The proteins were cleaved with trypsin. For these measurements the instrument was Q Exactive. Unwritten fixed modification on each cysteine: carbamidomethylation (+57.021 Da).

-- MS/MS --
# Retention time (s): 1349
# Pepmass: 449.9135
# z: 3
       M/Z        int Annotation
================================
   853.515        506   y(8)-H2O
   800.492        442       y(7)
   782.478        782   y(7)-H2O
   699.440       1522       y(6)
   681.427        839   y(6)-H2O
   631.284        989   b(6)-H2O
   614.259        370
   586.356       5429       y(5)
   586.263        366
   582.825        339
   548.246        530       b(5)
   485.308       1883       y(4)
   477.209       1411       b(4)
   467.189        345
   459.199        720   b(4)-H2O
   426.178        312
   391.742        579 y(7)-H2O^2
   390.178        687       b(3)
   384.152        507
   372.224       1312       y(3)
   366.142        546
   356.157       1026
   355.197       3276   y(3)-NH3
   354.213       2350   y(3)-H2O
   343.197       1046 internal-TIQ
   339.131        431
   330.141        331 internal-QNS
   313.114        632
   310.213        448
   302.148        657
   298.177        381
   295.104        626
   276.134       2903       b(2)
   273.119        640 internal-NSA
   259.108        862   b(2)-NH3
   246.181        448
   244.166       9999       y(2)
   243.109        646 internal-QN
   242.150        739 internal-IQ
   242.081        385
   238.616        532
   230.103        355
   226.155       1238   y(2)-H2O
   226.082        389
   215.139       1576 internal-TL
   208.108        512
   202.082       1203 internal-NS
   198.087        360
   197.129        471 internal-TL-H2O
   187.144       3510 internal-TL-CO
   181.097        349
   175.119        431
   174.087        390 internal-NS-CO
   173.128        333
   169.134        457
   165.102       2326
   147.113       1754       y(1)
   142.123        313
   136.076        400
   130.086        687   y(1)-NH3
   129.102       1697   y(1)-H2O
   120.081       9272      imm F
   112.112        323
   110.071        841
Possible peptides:
1. FQNSATLTIQPK: 0.99
Cleavages seen: 10 of 11; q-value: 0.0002